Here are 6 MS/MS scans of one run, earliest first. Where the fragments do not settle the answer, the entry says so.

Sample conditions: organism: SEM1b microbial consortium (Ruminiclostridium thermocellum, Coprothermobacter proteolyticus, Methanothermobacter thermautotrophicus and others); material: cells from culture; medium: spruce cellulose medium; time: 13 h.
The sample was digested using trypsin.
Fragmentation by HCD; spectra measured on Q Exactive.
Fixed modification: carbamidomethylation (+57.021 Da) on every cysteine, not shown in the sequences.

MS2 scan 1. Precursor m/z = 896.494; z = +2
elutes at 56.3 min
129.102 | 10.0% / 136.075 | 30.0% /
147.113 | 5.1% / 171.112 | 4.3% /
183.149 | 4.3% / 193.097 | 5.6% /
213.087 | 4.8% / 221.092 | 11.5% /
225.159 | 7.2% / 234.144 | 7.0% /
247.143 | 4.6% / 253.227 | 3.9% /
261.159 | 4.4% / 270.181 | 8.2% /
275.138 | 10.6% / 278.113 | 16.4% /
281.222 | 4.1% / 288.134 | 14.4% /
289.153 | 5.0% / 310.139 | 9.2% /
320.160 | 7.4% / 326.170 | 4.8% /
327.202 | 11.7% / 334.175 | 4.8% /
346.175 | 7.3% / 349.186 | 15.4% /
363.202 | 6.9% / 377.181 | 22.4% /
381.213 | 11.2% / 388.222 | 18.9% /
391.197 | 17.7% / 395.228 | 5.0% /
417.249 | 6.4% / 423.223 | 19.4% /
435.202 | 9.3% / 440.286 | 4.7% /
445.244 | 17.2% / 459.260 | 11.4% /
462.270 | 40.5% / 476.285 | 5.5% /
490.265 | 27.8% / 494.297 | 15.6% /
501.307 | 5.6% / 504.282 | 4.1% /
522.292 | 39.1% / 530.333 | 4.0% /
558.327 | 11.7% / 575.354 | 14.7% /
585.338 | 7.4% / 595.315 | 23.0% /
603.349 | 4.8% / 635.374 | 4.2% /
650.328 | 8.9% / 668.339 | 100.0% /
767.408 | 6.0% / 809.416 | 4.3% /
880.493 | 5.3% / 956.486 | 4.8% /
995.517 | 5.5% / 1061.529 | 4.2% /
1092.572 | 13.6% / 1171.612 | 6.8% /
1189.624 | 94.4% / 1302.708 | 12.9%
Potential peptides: {"LGYGVLPPDLVPW[+3.9949]FSK": "high, 90%"}
Annotation:
129.102 | 10.0% (y1-H2O+) / 136.075 | 30.0% (imm Y) /
147.113 | 5.1% (y1+) / 171.112 | 4.3% (b2+) /
183.149 | 4.3% (unassigned) / 193.097 | 5.6% (int. GY-CO) /
213.087 | 4.8% (int. PD) / 221.092 | 11.5% (int. GY) /
225.159 | 7.2% (unassigned) / 234.144 | 7.0% (y2+) /
247.143 | 4.6% (unassigned) / 253.227 | 3.9% (unassigned) /
261.159 | 4.4% (unassigned) / 270.181 | 8.2% (int. GVL) /
275.138 | 10.6% (unassigned) / 278.113 | 16.4% (int. GYG) /
281.222 | 4.1% (unassigned) / 288.134 | 14.4% (int. PW[+3.9949]) /
289.153 | 5.0% (unassigned) / 310.139 | 9.2% (int. PPD) /
320.160 | 7.4% (int. YGV) / 326.170 | 4.8% (int. PDL) /
327.202 | 11.7% (unassigned) / 334.175 | 4.8% (b3+) /
346.175 | 7.3% (unassigned) / 349.186 | 15.4% (unassigned) /
363.202 | 6.9% (y3-H2O+) / 377.181 | 22.4% (int. GYGV) /
381.213 | 11.2% (y3+) / 388.222 | 18.9% (unassigned) /
391.197 | 17.7% (b4+) / 395.228 | 5.0% (unassigned) /
417.249 | 6.4% (unassigned) / 423.223 | 19.4% (int. LPPD) /
435.202 | 9.3% (int. PW[+3.9949]F) / 440.286 | 4.7% (unassigned) /
445.244 | 17.2% (unassigned) / 459.260 | 11.4% (unassigned) /
462.270 | 40.5% (a5+) / 476.285 | 5.5% (unassigned) /
490.265 | 27.8% (b5+) / 494.297 | 15.6% (unassigned) /
501.307 | 5.6% (unassigned) / 504.282 | 4.1% (unassigned) /
522.292 | 39.1% (int. PPDLV) / 530.333 | 4.0% (unassigned) /
558.327 | 11.7% (unassigned) / 575.354 | 14.7% (a6+) /
585.338 | 7.4% (b6-H2O+) / 595.315 | 23.0% (y10++) /
603.349 | 4.8% (b6+) / 635.374 | 4.2% (unassigned) /
650.328 | 8.9% (y5-H2O+) / 668.339 | 100.0% (y5+) /
767.408 | 6.0% (y6+) / 809.416 | 4.3% (unassigned) /
880.493 | 5.3% (y7+) / 956.486 | 4.8% (unassigned) /
995.517 | 5.5% (y8+) / 1061.529 | 4.2% (unassigned) /
1092.572 | 13.6% (y9+) / 1171.612 | 6.8% (y10-H2O+) /
1189.624 | 94.4% (y10+) / 1302.708 | 12.9% (y11+)

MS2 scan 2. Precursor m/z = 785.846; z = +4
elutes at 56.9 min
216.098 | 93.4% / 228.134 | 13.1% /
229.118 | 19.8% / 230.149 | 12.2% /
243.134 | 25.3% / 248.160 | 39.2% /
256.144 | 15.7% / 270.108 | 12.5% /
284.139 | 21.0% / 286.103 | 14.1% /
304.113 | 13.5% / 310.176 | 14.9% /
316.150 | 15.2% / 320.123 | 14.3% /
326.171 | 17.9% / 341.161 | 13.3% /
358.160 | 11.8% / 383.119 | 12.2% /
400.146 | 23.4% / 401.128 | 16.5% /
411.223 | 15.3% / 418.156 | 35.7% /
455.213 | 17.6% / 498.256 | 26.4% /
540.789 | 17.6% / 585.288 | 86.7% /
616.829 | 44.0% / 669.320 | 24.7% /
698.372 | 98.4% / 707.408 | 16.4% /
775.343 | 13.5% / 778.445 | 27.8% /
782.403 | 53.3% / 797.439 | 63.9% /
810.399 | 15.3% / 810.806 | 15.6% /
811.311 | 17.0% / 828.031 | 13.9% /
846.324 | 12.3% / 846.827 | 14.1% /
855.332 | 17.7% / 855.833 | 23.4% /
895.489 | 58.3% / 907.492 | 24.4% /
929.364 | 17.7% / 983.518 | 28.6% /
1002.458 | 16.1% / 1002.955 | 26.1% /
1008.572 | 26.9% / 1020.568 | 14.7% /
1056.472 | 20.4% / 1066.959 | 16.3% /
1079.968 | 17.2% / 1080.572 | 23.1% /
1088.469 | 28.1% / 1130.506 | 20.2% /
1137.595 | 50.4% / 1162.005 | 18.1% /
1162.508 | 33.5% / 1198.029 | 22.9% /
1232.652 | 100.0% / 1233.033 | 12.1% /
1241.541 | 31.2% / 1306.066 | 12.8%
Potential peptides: {"NTSDIESAFGDGAYATAFM[+15.9949]GPWVISSYTK, carrying a potassium ion in place of a proton (+37.956 Da) at an undetermined site": "low, 40%"}
Annotation:
216.098 | 93.4% (b2+) / 228.134 | 13.1% (unassigned) /
229.118 | 19.8% (int. DI) / 230.149 | 12.2% (y2-H2O+) /
243.134 | 25.3% (int. IE) / 248.160 | 39.2% (y2+) /
256.144 | 15.7% (unassigned) / 270.108 | 12.5% (unassigned) /
284.139 | 21.0% (y5-H2O++) / 286.103 | 14.1% (b3-NH3+) /
304.113 | 13.5% (int. TSD) / 310.176 | 14.9% (unassigned) /
316.150 | 15.2% (int. SDI) / 320.123 | 14.3% (unassigned) /
326.171 | 17.9% (unassigned) / 341.161 | 13.3% (int. GPW) /
358.160 | 11.8% (int. DIE) / 383.119 | 12.2% (unassigned) /
400.146 | 23.4% (b4-H2O+) / 401.128 | 16.5% (b4-NH3+) /
411.223 | 15.3% (y3+) / 418.156 | 35.7% (b4+) /
455.213 | 17.6% (unassigned) / 498.256 | 26.4% (y4+) /
540.789 | 17.6% (y9++) / 585.288 | 86.7% (y5+) /
616.829 | 44.0% (unassigned) / 669.320 | 24.7% (unassigned) /
698.372 | 98.4% (y6+) / 707.408 | 16.4% (unassigned) /
775.343 | 13.5% (unassigned) / 778.445 | 27.8% (unassigned) /
782.403 | 53.3% (unassigned) / 797.439 | 63.9% (y7+) /
810.399 | 15.3% (unassigned) / 810.806 | 15.6% (unassigned) /
811.311 | 17.0% (unassigned) / 828.031 | 13.9% (unassigned) /
846.324 | 12.3% (unassigned) / 846.827 | 14.1% (unassigned) /
855.332 | 17.7% (unassigned) / 855.833 | 23.4% (unassigned) /
895.489 | 58.3% (unassigned) / 907.492 | 24.4% (unassigned) /
929.364 | 17.7% (unassigned) / 983.518 | 28.6% (y8+) /
1002.458 | 16.1% (unassigned) / 1002.955 | 26.1% (unassigned) /
1008.572 | 26.9% (unassigned) / 1020.568 | 14.7% (unassigned) /
1056.472 | 20.4% (y20-CH4SO++) / 1066.959 | 16.3% (unassigned) /
1079.968 | 17.2% (y20-NH3++) / 1080.572 | 23.1% (y9+) /
1088.469 | 28.1% (y20++) / 1130.506 | 20.2% (unassigned) /
1137.595 | 50.4% (y10+) / 1162.005 | 18.1% (y21++) /
1162.508 | 33.5% (y21++ isotope) / 1198.029 | 22.9% (unassigned) /
1232.652 | 100.0% (unassigned) / 1233.033 | 12.1% (unassigned) /
1241.541 | 31.2% (unassigned) / 1306.066 | 12.8% (unassigned)

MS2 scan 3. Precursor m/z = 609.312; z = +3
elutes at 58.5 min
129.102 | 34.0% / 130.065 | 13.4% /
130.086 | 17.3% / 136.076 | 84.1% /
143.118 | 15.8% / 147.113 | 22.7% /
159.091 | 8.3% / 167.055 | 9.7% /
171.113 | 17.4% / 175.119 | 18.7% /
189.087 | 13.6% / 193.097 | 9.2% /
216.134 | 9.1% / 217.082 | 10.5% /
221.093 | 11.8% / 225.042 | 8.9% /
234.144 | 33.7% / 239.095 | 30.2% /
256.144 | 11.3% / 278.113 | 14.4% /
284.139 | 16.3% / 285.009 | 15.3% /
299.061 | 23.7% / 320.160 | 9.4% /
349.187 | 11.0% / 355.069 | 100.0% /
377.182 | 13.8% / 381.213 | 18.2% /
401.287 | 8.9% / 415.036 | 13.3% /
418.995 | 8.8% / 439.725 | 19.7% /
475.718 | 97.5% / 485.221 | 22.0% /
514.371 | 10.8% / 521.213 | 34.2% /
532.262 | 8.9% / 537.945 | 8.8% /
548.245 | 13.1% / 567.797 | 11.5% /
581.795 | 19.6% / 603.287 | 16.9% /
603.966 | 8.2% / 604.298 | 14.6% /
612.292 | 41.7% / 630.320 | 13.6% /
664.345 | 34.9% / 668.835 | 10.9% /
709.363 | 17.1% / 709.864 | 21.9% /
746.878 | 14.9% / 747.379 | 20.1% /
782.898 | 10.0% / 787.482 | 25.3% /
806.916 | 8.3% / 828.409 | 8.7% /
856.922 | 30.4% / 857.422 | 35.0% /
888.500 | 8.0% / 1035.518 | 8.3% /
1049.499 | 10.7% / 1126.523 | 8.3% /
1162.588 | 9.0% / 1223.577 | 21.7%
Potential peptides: {"LGYGVLPPDLVPWFSK, carrying a calcium ion in place of two protons (+37.947 Da) at an undetermined site": "high, 90%"}
Annotation:
129.102 | 34.0% (y1-H2O+) / 130.065 | 13.4% (unassigned) /
130.086 | 17.3% (y1-NH3+) / 136.076 | 84.1% (imm Y) /
143.118 | 15.8% (a2+) / 147.113 | 22.7% (y1+) /
159.091 | 8.3% (imm W) / 167.055 | 9.7% (unassigned) /
171.113 | 17.4% (b2+) / 175.119 | 18.7% (unassigned) /
189.087 | 13.6% (unassigned) / 193.097 | 9.2% (unassigned) /
216.134 | 9.1% (y2-H2O+) / 217.082 | 10.5% (unassigned) /
221.093 | 11.8% (unassigned) / 225.042 | 8.9% (unassigned) /
234.144 | 33.7% (y2+) / 239.095 | 30.2% (unassigned) /
256.144 | 11.3% (unassigned) / 278.113 | 14.4% (int. GYG) /
284.139 | 16.3% (unassigned) / 285.009 | 15.3% (unassigned) /
299.061 | 23.7% (unassigned) / 320.160 | 9.4% (int. YGV) /
349.187 | 11.0% (unassigned) / 355.069 | 100.0% (unassigned) /
377.182 | 13.8% (int. GYGV) / 381.213 | 18.2% (y3+) /
401.287 | 8.9% (unassigned) / 415.036 | 13.3% (unassigned) /
418.995 | 8.8% (unassigned) / 439.725 | 19.7% (unassigned) /
475.718 | 97.5% (unassigned) / 485.221 | 22.0% (unassigned) /
514.371 | 10.8% (unassigned) / 521.213 | 34.2% (unassigned) /
532.262 | 8.9% (unassigned) / 537.945 | 8.8% (unassigned) /
548.245 | 13.1% (unassigned) / 567.797 | 11.5% (unassigned) /
581.795 | 19.6% (unassigned) / 603.287 | 16.9% (y10-H2O++) /
603.966 | 8.2% (unassigned) / 604.298 | 14.6% (unassigned) /
612.292 | 41.7% (y10++) / 630.320 | 13.6% (unassigned) /
664.345 | 34.9% (y5+) / 668.835 | 10.9% (y11++) /
709.363 | 17.1% (y12-H2O++) / 709.864 | 21.9% (y12-H2O++ isotope) /
746.878 | 14.9% (y13++) / 747.379 | 20.1% (y13++ isotope) /
782.898 | 10.0% (unassigned) / 787.482 | 25.3% (unassigned) /
806.916 | 8.3% (unassigned) / 828.409 | 8.7% (y14++) /
856.922 | 30.4% (y15++) / 857.422 | 35.0% (y15++ isotope) /
888.500 | 8.0% (unassigned) / 1035.518 | 8.3% (unassigned) /
1049.499 | 10.7% (unassigned) / 1126.523 | 8.3% (y9+) /
1162.588 | 9.0% (b11+) / 1223.577 | 21.7% (y10+)

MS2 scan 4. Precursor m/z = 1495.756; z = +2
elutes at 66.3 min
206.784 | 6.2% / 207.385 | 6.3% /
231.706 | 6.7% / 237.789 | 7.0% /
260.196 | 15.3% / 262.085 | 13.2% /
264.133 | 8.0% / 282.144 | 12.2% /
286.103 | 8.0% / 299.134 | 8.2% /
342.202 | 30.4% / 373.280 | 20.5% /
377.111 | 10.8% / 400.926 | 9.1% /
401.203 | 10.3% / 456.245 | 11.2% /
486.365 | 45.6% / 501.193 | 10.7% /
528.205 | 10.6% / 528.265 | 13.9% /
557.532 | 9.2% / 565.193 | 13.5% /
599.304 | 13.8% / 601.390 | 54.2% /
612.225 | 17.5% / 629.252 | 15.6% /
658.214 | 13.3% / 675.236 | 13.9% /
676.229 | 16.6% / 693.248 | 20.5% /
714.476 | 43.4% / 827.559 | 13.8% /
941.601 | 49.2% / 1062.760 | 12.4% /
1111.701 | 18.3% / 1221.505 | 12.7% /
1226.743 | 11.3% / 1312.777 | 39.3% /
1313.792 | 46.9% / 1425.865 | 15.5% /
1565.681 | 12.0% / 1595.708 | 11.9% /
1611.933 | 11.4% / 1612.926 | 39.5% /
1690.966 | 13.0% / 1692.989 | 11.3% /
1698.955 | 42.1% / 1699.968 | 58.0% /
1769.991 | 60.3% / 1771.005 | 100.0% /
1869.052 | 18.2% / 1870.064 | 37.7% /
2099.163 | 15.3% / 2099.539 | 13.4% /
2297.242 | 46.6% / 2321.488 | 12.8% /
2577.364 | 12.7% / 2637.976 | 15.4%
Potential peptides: {"GASTDNM[+15.9949]PTTEVASGELSNGINIIDLLLK with an M+1 precursor": "very high, 99%"}
Annotation:
206.784 | 6.2% (unassigned) / 207.385 | 6.3% (unassigned) /
231.706 | 6.7% (unassigned) / 237.789 | 7.0% (unassigned) /
260.196 | 15.3% (y2+) / 262.085 | 13.2% (int. NM[+15.9949]) /
264.133 | 8.0% (unassigned) / 282.144 | 12.2% (unassigned) /
286.103 | 8.0% (unassigned) / 299.134 | 8.2% (b4-H2O+) /
342.202 | 30.4% (int. IID) / 373.280 | 20.5% (y3+) /
377.111 | 10.8% (int. DNM[+15.9949]) / 400.926 | 9.1% (unassigned) /
401.203 | 10.3% (int. TEVA) / 456.245 | 11.2% (int. NIID) /
486.365 | 45.6% (y4+) / 501.193 | 10.7% (unassigned) /
528.205 | 10.6% (b6-H2O+) / 528.265 | 13.9% (int. PTTEV) /
557.532 | 9.2% (unassigned) / 565.193 | 13.5% (unassigned) /
599.304 | 13.8% (int. PTTEVA) / 601.390 | 54.2% (y5+) /
612.225 | 17.5% (unassigned) / 629.252 | 15.6% (b7-CH4SO+) /
658.214 | 13.3% (unassigned) / 675.236 | 13.9% (b7-H2O+) /
676.229 | 16.6% (b7-NH3+) / 693.248 | 20.5% (b7+) /
714.476 | 43.4% (y6+) / 827.559 | 13.8% (y7+) /
941.601 | 49.2% (y8+) / 1062.760 | 12.4% (unassigned) /
1111.701 | 18.3% (y10+) / 1221.505 | 12.7% (unassigned) /
1226.743 | 11.3% (unassigned) / 1312.777 | 39.3% (y12+) /
1313.792 | 46.9% (unassigned) / 1425.865 | 15.5% (y13+) /
1565.681 | 12.0% (unassigned) / 1595.708 | 11.9% (unassigned) /
1611.933 | 11.4% (y15+) / 1612.926 | 39.5% (y15+ isotope) /
1690.966 | 13.0% (unassigned) / 1692.989 | 11.3% (unassigned) /
1698.955 | 42.1% (y16+) / 1699.968 | 58.0% (y16+ isotope) /
1769.991 | 60.3% (y17+) / 1771.005 | 100.0% (y17+ isotope) /
1869.052 | 18.2% (y18+) / 1870.064 | 37.7% (y18+ isotope) /
2099.163 | 15.3% (y20+) / 2099.539 | 13.4% (unassigned) /
2297.242 | 46.6% (y22+) / 2321.488 | 12.8% (unassigned) /
2577.364 | 12.7% (unassigned) / 2637.976 | 15.4% (unassigned)

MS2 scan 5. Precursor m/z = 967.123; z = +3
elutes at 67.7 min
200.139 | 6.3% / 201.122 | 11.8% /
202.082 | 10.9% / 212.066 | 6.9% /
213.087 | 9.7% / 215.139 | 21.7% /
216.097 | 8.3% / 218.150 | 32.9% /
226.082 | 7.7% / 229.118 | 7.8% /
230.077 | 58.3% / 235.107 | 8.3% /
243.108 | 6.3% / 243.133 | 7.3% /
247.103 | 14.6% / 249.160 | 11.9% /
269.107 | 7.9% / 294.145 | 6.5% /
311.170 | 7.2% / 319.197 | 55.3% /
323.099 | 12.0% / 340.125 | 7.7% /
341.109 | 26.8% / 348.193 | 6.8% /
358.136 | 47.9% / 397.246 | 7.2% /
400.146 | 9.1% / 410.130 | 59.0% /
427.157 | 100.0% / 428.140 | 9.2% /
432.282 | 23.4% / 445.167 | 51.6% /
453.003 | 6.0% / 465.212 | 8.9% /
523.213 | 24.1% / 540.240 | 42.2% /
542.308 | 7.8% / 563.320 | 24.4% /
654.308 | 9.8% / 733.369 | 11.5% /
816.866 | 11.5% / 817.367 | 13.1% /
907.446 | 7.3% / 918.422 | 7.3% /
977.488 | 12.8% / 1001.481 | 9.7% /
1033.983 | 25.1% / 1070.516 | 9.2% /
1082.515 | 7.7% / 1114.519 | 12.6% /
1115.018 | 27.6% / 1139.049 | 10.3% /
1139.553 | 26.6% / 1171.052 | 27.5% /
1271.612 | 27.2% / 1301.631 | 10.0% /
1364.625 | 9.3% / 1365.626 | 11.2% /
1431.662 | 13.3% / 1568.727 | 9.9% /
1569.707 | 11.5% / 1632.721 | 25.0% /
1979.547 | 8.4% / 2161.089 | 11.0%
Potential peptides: {"DNQSIIYATFLHMFM[+15.9949]YNTEMLTAK with an M+1 precursor": "high, 95%"}
Annotation:
200.139 | 6.3% (y2-H2O+) / 201.122 | 11.8% (y2-NH3+) /
202.082 | 10.9% (a2+) / 212.066 | 6.9% (b2-H2O+) /
213.087 | 9.7% (unassigned) / 215.139 | 21.7% (int. LT) /
216.097 | 8.3% (int. QS) / 218.150 | 32.9% (y2+) /
226.082 | 7.7% (unassigned) / 229.118 | 7.8% (unassigned) /
230.077 | 58.3% (b2+) / 235.107 | 8.3% (int. YA) /
243.108 | 6.3% (int. NQ) / 243.133 | 7.3% (unassigned) /
247.103 | 14.6% (unassigned) / 249.160 | 11.9% (unassigned) /
269.107 | 7.9% (int. HM) / 294.145 | 6.5% (unassigned) /
311.170 | 7.2% (unassigned) / 319.197 | 55.3% (y3+) /
323.099 | 12.0% (unassigned) / 340.125 | 7.7% (b3-H2O+) /
341.109 | 26.8% (b3-NH3+) / 348.193 | 6.8% (int. IYA) /
358.136 | 47.9% (b3+) / 397.246 | 7.2% (unassigned) /
400.146 | 9.1% (unassigned) / 410.130 | 59.0% (unassigned) /
427.157 | 100.0% (b4-H2O+) / 428.140 | 9.2% (b4-NH3+) /
432.282 | 23.4% (y4+) / 445.167 | 51.6% (b4+) /
453.003 | 6.0% (unassigned) / 465.212 | 8.9% (unassigned) /
523.213 | 24.1% (unassigned) / 540.240 | 42.2% (b5-H2O+) /
542.308 | 7.8% (unassigned) / 563.320 | 24.4% (y5+) /
654.308 | 9.8% (b6-NH3+) / 733.369 | 11.5% (unassigned) /
816.866 | 11.5% (y13++) / 817.367 | 13.1% (b7-NH3+) /
907.446 | 7.3% (y8+) / 918.422 | 7.3% (unassigned) /
977.488 | 12.8% (unassigned) / 1001.481 | 9.7% (unassigned) /
1033.983 | 25.1% (unassigned) / 1070.516 | 9.2% (y9+) /
1082.515 | 7.7% (y18-CH4SO++) / 1114.519 | 12.6% (y18++) /
1115.018 | 27.6% (y18++ isotope) / 1139.049 | 10.3% (y19-CH4SO++) /
1139.553 | 26.6% (y19-CH4SO++ isotope) / 1171.052 | 27.5% (y19++) /
1271.612 | 27.2% (unassigned) / 1301.631 | 10.0% (unassigned) /
1364.625 | 9.3% (y11+) / 1365.626 | 11.2% (y11+ isotope) /
1431.662 | 13.3% (y12-CH4SO+) / 1568.727 | 9.9% (y13-CH4SO+) /
1569.707 | 11.5% (unassigned) / 1632.721 | 25.0% (y13+) /
1979.547 | 8.4% (unassigned) / 2161.089 | 11.0% (unassigned)

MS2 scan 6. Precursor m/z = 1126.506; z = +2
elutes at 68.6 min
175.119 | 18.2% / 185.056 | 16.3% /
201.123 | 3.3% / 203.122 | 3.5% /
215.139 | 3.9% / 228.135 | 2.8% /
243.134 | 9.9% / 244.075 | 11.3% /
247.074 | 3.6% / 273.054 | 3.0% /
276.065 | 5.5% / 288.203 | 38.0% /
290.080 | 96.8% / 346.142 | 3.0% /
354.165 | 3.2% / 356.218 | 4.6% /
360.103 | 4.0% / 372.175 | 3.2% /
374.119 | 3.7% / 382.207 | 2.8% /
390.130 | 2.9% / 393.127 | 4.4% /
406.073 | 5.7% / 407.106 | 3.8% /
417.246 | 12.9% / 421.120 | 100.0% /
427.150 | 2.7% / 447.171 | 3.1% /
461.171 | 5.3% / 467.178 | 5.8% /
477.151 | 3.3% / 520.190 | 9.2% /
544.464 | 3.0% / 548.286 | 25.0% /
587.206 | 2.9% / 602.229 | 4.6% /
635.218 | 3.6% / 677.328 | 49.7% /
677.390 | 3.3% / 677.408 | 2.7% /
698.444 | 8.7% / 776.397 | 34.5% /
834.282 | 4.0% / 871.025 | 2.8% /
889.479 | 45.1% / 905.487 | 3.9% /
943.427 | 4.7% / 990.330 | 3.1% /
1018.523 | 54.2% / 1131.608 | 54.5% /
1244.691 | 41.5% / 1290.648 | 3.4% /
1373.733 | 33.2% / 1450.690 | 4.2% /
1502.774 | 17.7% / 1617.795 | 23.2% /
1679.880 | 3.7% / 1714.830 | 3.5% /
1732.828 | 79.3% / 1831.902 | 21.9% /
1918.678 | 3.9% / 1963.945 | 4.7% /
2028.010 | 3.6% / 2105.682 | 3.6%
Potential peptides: unknown